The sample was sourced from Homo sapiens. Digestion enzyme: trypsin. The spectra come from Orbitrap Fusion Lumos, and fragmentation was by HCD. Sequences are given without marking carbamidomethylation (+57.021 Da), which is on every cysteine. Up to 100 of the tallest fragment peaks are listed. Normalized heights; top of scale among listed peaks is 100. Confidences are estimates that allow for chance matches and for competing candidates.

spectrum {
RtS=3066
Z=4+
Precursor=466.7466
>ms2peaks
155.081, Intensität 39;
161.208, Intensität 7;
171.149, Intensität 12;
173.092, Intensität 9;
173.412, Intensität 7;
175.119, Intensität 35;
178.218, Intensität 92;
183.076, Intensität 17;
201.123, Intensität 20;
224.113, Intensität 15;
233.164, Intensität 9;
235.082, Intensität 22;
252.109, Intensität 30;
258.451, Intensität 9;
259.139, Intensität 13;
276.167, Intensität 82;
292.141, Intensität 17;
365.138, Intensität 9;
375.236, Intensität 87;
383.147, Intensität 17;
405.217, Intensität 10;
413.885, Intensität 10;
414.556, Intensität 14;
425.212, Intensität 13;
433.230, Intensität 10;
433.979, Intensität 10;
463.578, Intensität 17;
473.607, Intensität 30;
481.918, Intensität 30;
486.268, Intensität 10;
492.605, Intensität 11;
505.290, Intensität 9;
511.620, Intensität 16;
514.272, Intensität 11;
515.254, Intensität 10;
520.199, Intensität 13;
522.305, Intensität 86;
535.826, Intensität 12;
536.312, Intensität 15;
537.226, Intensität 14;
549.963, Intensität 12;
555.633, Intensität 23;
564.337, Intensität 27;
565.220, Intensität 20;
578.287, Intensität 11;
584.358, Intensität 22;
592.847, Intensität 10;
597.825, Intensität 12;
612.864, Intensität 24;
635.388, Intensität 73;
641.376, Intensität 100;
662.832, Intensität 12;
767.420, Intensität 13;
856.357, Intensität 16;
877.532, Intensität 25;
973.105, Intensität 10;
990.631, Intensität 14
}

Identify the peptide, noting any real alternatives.
EAMNHPGHLK[GG]LFVTR - 99%

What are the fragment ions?
155.08 int(PG)
173.09 a2
175.12 y1
183.08 b2-H2O
201.12 int(VT)
224.11 int(NH-CO)
252.11 int(NH)
259.14 y2-NH3
276.17 y2
292.14 int(HPG)
375.24 y3
383.15 int(MNH)
473.61 y11+++
511.62 y12+++
522.31 y4
564.34 y8++
565.22 b5-H2O
592.85 y9++
635.39 y5
641.38 y10++
662.83 b11-H2O++
856.36 b8-H2O
877.53 y6

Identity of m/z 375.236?
The peak at m/z 375.236 is assigned to y3, which represents the last 3 residues (VTR), charge 1+.

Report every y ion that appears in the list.
y1, y2, y3, y4, y5, y6, y8, y9, y10, y11 and y12.

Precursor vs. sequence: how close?
The calculated m/z equals 466.7466; accordingly, the error equals 0.0 ppm.

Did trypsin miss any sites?
It has none.